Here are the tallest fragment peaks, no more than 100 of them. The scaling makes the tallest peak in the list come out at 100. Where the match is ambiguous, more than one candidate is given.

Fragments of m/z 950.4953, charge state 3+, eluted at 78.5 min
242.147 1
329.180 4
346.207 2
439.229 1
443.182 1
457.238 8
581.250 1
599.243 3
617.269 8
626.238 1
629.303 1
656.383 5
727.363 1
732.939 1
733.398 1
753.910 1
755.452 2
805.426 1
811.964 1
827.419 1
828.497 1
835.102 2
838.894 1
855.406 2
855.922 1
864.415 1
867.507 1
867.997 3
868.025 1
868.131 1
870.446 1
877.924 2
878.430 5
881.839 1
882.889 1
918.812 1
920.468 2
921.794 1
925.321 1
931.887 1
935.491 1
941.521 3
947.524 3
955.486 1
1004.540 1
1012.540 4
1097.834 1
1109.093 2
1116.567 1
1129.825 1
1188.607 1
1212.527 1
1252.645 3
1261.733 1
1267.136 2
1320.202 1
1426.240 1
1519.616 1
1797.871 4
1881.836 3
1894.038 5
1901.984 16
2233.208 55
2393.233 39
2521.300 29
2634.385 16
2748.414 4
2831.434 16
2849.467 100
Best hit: TNIQC(+57.02)PIEC(+57.02)LRPELLADAVANAKPR
Match confidence: 0.99
Could also be: none found
Precursor error: -1.6 ppm | Explained intensity: 74% | Bonds covered: 12 of 24 | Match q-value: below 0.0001 | Observed mass: 2848.464 Da
What each peak is: 2849.47 -> parent; 2233.21 -> y20; 2393.23 -> y21; 2521.30 -> y22; 2634.39 -> y23; 457.24 -> b4; 617.27 -> b5; 1894.04 -> y17; 656.38 -> y6; 1012.54 -> y10; 329.18 -> b3; 2748.41 -> y24; 947.52 -> y17++; 941.52 -> y9; 1252.65 -> y22-NH3++; 755.45 -> y7; 827.42 -> b7; 867.51 -> y16++; 1212.53 -> b10-NH3; 439.23 -> b4-H2O; 242.15 -> int. IQ; 1188.61 -> y21-NH3++

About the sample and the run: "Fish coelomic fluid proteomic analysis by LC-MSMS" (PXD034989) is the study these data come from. Proteins were subjected to digestion with trypsin. For these measurements the instrument was timsTOF Pro.